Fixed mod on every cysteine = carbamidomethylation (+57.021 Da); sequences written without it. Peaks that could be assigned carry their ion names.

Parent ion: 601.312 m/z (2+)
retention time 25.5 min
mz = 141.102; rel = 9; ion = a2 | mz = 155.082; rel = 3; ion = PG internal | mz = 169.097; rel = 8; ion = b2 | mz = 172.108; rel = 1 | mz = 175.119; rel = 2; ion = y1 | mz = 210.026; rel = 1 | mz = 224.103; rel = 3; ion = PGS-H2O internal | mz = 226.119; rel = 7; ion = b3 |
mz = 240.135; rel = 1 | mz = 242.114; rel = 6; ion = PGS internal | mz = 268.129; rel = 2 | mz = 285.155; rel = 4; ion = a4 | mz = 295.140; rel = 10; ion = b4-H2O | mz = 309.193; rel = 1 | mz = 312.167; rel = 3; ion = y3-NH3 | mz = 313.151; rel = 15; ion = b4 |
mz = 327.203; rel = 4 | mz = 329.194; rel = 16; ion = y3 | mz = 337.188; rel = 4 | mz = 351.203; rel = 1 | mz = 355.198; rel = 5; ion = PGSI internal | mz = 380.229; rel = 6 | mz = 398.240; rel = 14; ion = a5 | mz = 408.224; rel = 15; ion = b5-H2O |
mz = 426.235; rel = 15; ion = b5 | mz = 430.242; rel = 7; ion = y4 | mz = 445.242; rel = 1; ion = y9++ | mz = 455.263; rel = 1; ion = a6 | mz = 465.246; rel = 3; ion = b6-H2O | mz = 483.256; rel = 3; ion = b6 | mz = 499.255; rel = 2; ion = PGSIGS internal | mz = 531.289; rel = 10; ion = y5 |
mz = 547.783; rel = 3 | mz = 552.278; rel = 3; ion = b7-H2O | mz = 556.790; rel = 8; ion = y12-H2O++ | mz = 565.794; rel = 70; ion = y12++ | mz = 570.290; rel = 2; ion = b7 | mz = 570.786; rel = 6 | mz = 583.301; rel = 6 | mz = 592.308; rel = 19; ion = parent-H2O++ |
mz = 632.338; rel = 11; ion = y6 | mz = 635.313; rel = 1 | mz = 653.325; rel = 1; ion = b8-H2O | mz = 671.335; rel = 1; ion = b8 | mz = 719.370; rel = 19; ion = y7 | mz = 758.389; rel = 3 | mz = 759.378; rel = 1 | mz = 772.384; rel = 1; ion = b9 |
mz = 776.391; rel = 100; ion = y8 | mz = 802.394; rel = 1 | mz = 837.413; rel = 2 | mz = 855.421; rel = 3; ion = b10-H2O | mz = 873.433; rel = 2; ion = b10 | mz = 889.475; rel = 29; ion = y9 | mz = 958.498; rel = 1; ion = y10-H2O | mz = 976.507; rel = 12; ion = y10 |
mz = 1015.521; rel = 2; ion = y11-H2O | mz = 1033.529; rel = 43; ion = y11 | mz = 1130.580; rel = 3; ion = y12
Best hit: APGSIGSTTTPGR - 99%
Chemical formula: C49H84N16O19 | Intensity explained: 92% | Backbone bonds with an ion: 11 of 12 | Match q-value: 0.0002 | Protein match: Large ribosomal subunit protein uL3 (rplC, Q3ZZM4) | Organism: Dehalococcoides mccartyi | Precursor neutral mass: 1200.609 Da | Order taken from the database: P11-G12

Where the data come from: Sample species: Dehalococcoides mccartyi CBDB1. The study examines how the proteome and the lysine acetylome of the organohalide-respiring bacterium Dehalococcoides mccartyi strain CBDB1 change across growth phases when it grows on 1,2,3-trichlorobenzene. Triplicate cultures were harvested in exponential and stationary phase. A second experiment also covered the inoculum and a control culture without electron acceptor, alongside transcript quantification of reductive dehalogenase genes. For digestion, trypsin was used.